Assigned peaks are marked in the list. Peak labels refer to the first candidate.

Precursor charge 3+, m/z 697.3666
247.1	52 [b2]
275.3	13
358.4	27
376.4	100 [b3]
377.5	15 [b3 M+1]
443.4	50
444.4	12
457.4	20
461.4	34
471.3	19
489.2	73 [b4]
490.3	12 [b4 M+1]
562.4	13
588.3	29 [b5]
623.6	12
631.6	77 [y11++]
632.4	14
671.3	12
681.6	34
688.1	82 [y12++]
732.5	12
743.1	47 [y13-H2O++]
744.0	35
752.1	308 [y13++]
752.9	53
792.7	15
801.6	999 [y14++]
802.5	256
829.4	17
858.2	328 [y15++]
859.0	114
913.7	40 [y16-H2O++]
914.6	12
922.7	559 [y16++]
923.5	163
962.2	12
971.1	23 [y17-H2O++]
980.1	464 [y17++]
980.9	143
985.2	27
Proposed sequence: MDEIVQLWETLVAATDKK
Confidence: very high
PTMs: none | Theoretical neutral mass: 2089.0765 Da | Intensity explained: 74% | Bond coverage: 7 of 17 | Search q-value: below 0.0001 | Protein match: SH3 domain-containing protein (BEMITA_LOCUS3371, A0A9P0CBB6) | Residues: 736-753 | Order not shown by the fragments: W8-K18

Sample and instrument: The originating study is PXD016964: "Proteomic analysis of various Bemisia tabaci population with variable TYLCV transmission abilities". Species: Bemisia tabaci. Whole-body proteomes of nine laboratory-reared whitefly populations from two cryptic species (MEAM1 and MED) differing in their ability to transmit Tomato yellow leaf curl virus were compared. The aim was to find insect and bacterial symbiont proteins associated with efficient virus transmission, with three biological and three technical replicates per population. Sample conditions: material: whole adult insects; medium: cotton seedlings. The protease here was trypsin. For these measurements the instrument was LTQ Orbitrap Velos. Fragment masses are of low resolution, good to about 0.5 m/z.